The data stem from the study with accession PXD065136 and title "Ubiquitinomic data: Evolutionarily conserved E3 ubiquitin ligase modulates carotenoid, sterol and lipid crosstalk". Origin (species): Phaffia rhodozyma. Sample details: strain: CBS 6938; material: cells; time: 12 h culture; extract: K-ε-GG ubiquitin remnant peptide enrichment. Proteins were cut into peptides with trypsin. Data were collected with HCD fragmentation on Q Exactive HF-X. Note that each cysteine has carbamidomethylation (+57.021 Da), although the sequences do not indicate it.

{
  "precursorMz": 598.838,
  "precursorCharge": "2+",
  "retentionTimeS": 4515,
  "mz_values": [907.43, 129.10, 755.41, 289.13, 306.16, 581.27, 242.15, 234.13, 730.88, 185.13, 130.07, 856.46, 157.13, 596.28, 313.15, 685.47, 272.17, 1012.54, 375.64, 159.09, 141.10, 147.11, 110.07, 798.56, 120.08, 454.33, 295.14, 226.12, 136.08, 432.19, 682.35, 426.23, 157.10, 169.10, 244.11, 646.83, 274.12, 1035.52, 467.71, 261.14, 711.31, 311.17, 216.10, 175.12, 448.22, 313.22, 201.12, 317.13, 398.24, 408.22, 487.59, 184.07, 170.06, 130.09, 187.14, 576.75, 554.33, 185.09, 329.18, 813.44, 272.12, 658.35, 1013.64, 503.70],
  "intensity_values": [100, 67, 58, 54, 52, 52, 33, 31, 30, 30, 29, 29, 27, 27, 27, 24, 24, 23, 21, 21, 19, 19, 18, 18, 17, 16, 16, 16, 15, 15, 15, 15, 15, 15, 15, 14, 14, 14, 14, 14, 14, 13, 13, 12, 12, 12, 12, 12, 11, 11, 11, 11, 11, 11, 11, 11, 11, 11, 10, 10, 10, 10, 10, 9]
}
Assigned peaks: 147.11 -> y1+ +K, 448.22 -> y3+ +WD, 658.35 -> y5+ +PI, 755.41 -> y6+ +P, 856.46 -> y7+ +T, 1012.54 -> y9+ +GV, 185.13 -> b2+ +IA, 242.15 -> b3+ +G, 129.10 -> y1-H2O+, 130.09 -> y1-NH3+, 157.13 -> a2+, 329.18 -> AGVT internal, 159.09 -> Imm-W
Rank 1: IAGVTPPIWDK
Confidence: 99%
Modified residues: none
Formula: C57H89N13O15
Matched intensity: 26%
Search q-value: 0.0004
Protein: H/ACA ribonucleoprotein complex subunit CBF5 (A0A0F7SG67)
Position in protein: 388-398
Protein's organism: Phaffia rhodozyma
Observed mass: 1195.661 Da
Likely co-fragmented peptide: WFPAGSLKPVDYNSGR, charge 3, m/z 598.64; its peaks: 175.12 -> y1+, 596.28 -> y5+, 711.31 -> y6+, 907.43 -> y8+, 1035.52 -> y9+